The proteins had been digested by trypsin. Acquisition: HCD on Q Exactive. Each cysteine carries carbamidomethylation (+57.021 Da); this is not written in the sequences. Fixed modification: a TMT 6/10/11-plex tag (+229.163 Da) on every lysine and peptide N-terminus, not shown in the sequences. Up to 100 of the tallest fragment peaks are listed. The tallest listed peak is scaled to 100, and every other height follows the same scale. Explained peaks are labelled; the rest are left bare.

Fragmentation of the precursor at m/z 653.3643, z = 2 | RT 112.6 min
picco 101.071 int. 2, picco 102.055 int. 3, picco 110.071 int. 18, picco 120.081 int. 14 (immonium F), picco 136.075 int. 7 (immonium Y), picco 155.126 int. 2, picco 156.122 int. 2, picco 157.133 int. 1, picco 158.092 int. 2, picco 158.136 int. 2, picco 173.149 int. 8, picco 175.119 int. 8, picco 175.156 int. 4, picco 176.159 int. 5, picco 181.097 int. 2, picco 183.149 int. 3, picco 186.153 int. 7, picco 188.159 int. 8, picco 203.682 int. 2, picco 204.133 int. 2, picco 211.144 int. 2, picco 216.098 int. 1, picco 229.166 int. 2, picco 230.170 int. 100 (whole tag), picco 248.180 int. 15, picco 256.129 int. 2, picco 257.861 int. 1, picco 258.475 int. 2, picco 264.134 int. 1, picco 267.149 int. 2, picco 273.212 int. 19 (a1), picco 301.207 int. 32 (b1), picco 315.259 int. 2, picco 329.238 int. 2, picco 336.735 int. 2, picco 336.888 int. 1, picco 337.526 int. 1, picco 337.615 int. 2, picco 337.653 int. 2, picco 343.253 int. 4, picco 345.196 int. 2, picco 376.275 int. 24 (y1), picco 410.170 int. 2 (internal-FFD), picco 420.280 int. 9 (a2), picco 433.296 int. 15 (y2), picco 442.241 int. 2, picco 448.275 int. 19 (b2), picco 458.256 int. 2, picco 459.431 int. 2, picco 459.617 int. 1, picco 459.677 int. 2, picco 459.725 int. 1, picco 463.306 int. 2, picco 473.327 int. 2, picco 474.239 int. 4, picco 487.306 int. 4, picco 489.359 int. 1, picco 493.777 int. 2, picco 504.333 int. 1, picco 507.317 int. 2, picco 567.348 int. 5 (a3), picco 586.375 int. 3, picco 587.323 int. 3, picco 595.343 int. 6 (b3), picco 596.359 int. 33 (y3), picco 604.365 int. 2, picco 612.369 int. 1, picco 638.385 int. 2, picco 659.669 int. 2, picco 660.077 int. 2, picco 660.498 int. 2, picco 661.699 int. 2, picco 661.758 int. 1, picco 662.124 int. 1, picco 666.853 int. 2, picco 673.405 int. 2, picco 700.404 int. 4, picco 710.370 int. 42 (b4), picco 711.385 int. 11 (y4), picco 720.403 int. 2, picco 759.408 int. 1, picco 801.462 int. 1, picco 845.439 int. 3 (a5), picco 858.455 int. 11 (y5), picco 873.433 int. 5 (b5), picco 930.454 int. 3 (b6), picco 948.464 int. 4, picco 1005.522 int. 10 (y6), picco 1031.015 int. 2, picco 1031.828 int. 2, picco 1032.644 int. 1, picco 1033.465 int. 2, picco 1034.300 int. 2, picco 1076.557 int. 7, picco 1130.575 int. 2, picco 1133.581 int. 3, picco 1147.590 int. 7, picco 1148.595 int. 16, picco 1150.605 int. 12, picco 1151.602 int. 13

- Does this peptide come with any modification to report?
  None.

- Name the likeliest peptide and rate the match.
  1. AFFDYGK, probability 99%

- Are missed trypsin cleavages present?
  None were missed.

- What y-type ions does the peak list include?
  y1, y2, y3, y4, y5 and y6.

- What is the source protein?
  Mitochondrial ribonuclease P catalytic subunit (Prorp, Q8JZY4), residues 281 to 287.

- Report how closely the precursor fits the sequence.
  Calculated m/z: 653.3658; error: -2.3 ppm.